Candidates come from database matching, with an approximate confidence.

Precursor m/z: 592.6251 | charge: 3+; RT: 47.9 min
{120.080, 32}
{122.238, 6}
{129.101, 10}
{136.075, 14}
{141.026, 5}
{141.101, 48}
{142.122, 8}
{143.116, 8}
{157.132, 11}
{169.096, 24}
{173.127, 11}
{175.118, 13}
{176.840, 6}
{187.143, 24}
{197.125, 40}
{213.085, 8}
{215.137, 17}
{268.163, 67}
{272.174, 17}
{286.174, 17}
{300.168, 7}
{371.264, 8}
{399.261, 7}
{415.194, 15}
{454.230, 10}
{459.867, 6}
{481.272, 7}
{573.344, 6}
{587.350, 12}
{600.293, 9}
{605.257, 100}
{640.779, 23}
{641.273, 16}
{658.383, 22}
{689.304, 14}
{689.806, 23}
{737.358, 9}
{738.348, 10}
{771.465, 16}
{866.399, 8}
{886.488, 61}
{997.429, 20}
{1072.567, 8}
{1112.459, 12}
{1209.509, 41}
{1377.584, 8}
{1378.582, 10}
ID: LTALPAPDMEHFMFR
Probability: 0.99
Modifications: none
Formula: C81H122N20O21S2
Monoisotopic mass: 1774.8535 Da
Precursor error: -0.0 ppm
Share of listed intensity explained: 67%
Bonds covered: 11 of 14
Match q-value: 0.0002
Residues the ladder does not order: L1-T2, F12-F14
Labelled peaks: 120.08 -> imm(F) | 141.10 -> PA-CO internal | 169.10 -> PA internal | 175.12 -> y1 | 187.14 -> a2 | 197.13 -> b2-H2O | 213.09 -> PD internal | 215.14 -> b2 | 268.16 -> b3-H2O | 286.17 -> b3 | 371.26 -> a4 | 399.26 -> b4 | 600.29 -> y4 | 605.26 -> y9(2+) | 640.78 -> y10(2+) | 689.30 -> y11(2+) | 689.81 -> y11(2+) M+1 | 737.36 -> y5 | 866.40 -> y6 | 997.43 -> y7 | 1112.46 -> y8 | 1209.51 -> y9 | 1377.58 -> y11 | 1378.58 -> y11 M+1

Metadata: Proteolytic enzyme: trypsin. The spectra come from Orbitrap Exploris 480, and fragmentation was by HCD.